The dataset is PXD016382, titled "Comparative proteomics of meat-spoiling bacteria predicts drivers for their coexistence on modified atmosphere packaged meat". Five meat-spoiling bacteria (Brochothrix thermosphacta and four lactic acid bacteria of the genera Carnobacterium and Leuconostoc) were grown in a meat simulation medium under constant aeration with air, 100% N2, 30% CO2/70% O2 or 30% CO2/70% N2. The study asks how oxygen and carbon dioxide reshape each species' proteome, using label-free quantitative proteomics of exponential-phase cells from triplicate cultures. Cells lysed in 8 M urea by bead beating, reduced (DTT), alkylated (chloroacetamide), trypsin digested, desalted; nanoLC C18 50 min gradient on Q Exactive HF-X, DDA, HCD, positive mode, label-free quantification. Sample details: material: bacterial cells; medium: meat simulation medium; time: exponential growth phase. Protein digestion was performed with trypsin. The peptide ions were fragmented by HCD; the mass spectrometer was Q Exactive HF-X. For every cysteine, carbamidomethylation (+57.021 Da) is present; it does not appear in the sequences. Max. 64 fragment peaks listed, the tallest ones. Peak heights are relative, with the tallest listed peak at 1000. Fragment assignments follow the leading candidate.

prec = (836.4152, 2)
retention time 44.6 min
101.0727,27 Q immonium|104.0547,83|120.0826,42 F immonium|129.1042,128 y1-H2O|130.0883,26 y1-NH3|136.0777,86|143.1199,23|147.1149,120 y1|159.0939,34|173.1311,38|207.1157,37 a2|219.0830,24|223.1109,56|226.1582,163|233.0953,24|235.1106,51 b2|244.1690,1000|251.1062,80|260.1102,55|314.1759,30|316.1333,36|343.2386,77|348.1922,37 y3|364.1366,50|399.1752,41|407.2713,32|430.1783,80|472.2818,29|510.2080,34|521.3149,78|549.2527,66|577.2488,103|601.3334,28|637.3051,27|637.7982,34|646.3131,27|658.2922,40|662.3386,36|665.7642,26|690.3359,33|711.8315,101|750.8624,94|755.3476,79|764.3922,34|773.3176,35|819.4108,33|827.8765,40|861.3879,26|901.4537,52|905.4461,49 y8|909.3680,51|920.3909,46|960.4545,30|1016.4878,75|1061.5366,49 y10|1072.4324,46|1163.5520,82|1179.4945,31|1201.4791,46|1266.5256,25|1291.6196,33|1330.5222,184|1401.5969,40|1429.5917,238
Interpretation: SFFTQGVSENNISNK
Probability correct: 0.90
Mods: none
Elemental formula: C72H110N20O26
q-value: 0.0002
Organism: Brochothrix thermosphacta
Measured neutral mass: 1670.816 Da
Order not fixed by the main ion series: S1-F2, F3-Q5, G6-V7, S8-I12, S13-N14